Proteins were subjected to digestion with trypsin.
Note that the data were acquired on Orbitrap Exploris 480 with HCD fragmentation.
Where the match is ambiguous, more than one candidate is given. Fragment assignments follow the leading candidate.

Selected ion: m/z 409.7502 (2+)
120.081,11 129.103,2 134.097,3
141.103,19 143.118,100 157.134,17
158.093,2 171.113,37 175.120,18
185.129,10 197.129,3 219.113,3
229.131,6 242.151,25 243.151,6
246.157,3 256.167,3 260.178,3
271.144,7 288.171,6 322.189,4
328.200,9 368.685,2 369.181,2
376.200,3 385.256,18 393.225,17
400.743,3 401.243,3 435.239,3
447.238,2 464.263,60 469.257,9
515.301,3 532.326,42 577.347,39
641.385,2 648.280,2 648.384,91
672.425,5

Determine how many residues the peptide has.
Number of residues: 8.

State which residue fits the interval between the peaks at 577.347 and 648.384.
Gap of 71.037 observed, consistent with residue mass 71.037 for alanine (A).

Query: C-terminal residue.
Arginine (R).

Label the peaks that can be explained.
{"120.081": "imm(F)", "143.118": "a2", "157.134": "IA-CO internal", "158.093": "y1-NH3", "171.113": "b2", "175.120": "y1", "185.129": "IA internal", "219.113": "AF internal", "229.131": "y2-NH3", "242.151": "b3", "246.157": "y2", "256.167": "ALA internal", "376.200": "y3-NH3", "393.225": "y3", "400.743": "p-H2O^2", "401.243": "p-H2O^2 isotope", "447.238": "y4-NH3", "464.263": "y4", "577.347": "y5", "648.384": "y6"}

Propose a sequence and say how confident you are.
GIALAFAR
Reliability: almost certain
Alternative assignments: n/a

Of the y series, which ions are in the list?
y1, y2, y3, y4, y5 and y6.

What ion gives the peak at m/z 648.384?
The peak at m/z 648.384 belongs to y6, i.e. the last 6 residues (ALAFAR), charge 1+.

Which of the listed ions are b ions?
b2 and b3.